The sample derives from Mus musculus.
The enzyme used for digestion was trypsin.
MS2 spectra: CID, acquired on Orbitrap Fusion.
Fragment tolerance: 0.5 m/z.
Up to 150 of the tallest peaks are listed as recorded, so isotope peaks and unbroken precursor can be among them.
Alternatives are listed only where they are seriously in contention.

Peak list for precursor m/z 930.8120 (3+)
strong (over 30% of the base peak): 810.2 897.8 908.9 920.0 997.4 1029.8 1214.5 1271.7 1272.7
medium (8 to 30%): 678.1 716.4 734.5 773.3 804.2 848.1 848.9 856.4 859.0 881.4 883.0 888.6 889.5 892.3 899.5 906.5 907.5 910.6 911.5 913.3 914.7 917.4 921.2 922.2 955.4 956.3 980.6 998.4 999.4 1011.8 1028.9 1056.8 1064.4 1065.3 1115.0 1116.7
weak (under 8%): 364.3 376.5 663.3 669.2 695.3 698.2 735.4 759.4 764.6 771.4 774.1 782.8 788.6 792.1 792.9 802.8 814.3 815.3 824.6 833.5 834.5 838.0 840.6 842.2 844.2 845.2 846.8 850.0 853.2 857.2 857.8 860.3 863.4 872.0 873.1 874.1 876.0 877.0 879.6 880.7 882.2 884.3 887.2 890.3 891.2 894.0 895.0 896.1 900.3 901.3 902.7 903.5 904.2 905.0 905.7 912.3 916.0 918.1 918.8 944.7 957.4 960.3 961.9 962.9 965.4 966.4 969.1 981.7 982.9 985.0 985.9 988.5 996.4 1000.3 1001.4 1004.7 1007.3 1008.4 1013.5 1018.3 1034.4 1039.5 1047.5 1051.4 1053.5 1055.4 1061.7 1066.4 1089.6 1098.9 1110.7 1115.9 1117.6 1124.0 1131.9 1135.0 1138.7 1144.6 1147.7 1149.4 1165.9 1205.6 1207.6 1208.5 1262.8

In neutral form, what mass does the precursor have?
Computed: 2789.414 Da. Method: (m/z − 1.00728) × 3.

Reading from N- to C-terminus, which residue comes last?
R (arginine).

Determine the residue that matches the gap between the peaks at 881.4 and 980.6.
Observed difference: 99.2. Matching residue: valine (V). Residue mass: 99.1.

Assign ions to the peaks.
b6 (663.3), y9²⁺ (678.1), b7-H2O (716.4), b7 or y10²⁺ (734.5), y19³⁺ (810.2), y12²⁺ (856.4), b8 (881.4), b14-H2O²⁺ (888.6), b14²⁺ (897.8), y14²⁺ (955.4), b9 (980.6), b9 iso1 (981.7), y8 (997.4), y8 iso1 (998.4), y15²⁺ (1028.9), y16²⁺ (1064.4), y17²⁺ (1115.0), b11 (1208.5), y19²⁺ (1214.5), y20²⁺ (1271.7)

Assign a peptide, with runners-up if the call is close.
#1 TFDPTTAFVVEDLK[TMT6plex]PNTEYAFR | very strong, 99%

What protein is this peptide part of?
Receptor-type tyrosine-protein phosphatase S (Ptprs, B0V2N1), residues 559 to 580.

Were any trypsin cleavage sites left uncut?
No.